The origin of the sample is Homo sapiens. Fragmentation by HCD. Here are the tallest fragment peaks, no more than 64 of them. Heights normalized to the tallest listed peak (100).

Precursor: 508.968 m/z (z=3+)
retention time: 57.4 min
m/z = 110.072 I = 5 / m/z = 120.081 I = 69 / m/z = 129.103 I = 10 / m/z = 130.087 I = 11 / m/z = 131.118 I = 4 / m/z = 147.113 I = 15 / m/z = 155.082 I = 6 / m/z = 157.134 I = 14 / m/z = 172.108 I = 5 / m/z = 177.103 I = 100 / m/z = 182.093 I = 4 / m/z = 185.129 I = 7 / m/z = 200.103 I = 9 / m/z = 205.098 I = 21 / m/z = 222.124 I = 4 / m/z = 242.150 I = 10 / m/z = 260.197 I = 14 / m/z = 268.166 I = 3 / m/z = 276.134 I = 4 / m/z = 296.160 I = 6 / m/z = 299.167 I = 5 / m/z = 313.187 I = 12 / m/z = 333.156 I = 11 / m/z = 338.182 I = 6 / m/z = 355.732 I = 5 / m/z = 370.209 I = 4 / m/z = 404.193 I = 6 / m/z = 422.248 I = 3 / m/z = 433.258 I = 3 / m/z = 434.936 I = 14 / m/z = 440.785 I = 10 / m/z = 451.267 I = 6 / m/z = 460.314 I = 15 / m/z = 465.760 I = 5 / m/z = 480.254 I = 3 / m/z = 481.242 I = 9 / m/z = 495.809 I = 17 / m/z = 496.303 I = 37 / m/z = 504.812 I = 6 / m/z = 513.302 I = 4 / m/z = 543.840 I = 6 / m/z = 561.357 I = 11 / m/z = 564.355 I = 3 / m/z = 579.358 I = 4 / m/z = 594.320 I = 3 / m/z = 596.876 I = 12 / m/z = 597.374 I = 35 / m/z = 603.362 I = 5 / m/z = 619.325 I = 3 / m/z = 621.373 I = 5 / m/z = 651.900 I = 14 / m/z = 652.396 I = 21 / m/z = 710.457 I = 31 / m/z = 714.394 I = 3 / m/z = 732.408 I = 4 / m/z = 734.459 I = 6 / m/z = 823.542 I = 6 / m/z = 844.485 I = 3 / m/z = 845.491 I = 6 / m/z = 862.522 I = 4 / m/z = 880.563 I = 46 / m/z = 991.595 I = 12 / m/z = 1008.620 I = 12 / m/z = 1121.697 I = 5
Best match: GFQALQGIIHSILK (99%)
Modified residues: none | Elemental formula: C71H117N19O18 | Calculated mass: 1523.8824 Da | Bond coverage: 11 of 13 | Source protein: Anthrax toxin receptor 1 (ANTXR1, Q9H6X2) | Location: 204-217 | Neutral mass: 1523.882 Da | Order not fixed by the main ion series: G1-F2, S11-I12
Ions assigned:
immonium H 110.072
immonium F 120.081
y1-H2O+ 129.103
y1-NH3+ 130.087
y1+ 147.113
internal AL-CO 157.134
internal QA-CO 172.108
a2+ 177.103
internal AL 185.129
internal QA 200.103
b2+ 205.098
internal LQ 242.150
y2+ 260.197
internal FQ 276.134
internal QAL 313.187
b3+ 333.156
internal IHS 338.182
y6++ 355.732
internal ALQG 370.209
b4+ 404.193
y8++ 440.785
internal IIHS 451.267
y4+ 460.314
y9-H2O++ 495.809
y9-NH3++ 496.303
y9++ 504.812
y10++ 561.357
y5-H2O+ 579.358
y11++ 596.876
y5+ 597.374
y12-H2O++ 651.900
y12-NH3++ 652.396
y6+ 710.457
y7+ 823.542
y8+ 880.563
y9-NH3+ 991.595
y9+ 1008.620
y10+ 1121.697